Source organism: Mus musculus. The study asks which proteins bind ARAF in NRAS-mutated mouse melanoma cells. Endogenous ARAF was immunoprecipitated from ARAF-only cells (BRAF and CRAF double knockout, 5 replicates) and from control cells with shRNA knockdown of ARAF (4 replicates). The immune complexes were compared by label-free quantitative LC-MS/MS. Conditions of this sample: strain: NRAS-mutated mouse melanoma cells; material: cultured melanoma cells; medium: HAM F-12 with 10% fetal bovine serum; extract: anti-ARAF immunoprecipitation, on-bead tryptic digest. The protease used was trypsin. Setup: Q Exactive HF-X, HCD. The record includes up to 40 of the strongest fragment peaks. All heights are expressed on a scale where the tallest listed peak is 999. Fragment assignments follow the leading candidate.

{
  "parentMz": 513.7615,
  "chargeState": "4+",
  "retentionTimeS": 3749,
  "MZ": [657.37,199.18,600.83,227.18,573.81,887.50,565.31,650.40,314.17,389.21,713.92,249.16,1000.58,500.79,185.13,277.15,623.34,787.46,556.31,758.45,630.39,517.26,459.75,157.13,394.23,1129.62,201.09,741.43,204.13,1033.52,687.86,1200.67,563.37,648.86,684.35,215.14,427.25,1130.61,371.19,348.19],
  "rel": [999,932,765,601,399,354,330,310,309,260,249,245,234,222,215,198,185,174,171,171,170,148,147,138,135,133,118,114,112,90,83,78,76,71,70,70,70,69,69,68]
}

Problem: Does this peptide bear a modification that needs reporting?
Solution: The answer is no.

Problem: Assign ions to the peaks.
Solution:
563.37 y4
650.40 y5
787.46 y6
394.23 y6^2+
459.75 y7^2+
1033.52 y8
517.26 y8^2+
573.81 y9^2+
623.34 y10^2+
687.86 y11^2+
277.15 b2
348.19 b3
249.16 a2

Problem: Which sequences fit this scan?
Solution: LYASDQEVLDMHSFLRK - 0.99
Likely co-fragmented peptide: ILLAELEQLKGQGK (3+), giving y2 204.13, b2 227.18, y4 389.21, y6 630.39, y7 758.45, y8 887.50, y9 1000.58, y10 1129.62